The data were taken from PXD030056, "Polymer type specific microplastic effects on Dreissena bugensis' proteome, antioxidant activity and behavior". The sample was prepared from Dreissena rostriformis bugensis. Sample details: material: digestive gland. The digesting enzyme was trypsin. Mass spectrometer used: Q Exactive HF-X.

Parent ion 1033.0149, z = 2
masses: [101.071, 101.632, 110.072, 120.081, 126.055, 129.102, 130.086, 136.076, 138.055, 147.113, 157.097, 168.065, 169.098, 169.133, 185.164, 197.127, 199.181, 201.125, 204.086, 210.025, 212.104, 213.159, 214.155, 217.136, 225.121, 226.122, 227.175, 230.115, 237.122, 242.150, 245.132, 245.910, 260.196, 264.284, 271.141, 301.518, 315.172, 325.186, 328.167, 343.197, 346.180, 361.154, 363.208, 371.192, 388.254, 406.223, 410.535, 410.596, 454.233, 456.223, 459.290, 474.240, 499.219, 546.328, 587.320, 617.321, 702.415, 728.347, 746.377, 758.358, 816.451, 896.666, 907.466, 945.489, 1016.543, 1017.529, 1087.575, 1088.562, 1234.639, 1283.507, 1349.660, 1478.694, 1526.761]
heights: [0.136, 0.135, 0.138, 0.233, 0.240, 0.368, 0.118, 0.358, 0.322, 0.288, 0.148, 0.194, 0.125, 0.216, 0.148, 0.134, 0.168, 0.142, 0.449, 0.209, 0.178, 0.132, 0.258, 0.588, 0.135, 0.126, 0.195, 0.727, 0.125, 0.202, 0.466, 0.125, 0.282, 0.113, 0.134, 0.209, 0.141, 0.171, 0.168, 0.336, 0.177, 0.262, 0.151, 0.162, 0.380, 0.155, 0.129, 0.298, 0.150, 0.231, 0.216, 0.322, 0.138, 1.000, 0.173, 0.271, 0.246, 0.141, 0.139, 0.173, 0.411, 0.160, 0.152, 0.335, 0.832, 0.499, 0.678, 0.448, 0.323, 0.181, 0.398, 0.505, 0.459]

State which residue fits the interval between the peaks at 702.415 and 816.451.
The two peaks differ by 114.036; this matches asparagine (N), residue mass 114.043.

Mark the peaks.
101.071 is imm Q; 120.081 is imm F; 129.102 is y1-H2O+; 130.086 is y1-NH3+; 147.113 is y1+; 157.097 is internal GV; 212.104 is internal TQ-H2O; 214.155 is internal QL-CO; 217.136 is a2+; 230.115 is internal TQ; 242.150 is internal QL; 245.132 is b2+; 260.196 is y2+; 271.141 is internal NGV; 325.186 is internal TQL-H2O; 328.167 is b3-H2O+; 343.197 is internal TQL; 346.180 is b3+; 361.154 is internal MTQ; 371.192 is internal QLE; 388.254 is y4+; 456.223 is b4-H2O+; 459.290 is y5+; 474.240 is b4+; 546.328 is y6+; 587.320 is b5+; 702.415 is y8+; 816.451 is y9+; 945.489 is y10+; 1016.543 is y11+; 1087.575 is y12+; 1234.639 is y13+; 1349.660 is y14+; 1478.694 is y15+

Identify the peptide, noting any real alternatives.
LMTQLEDFAAENGVSAGALK
Confidence: 0.99

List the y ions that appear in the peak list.
y1, y2, y4, y5, y6, y8, y9, y10, y11, y12, y13, y14 and y15.

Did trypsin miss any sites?
There are none.

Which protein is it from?
COMM domain-containing protein (DPMN_117609, A0A9D4GII7, Dreissena polymorpha), residues 44 to 63.

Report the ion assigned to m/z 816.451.
The peak at m/z 816.451 is the ion y9+, which here means the last 9 residues (NGVSAGALK), charge 1+.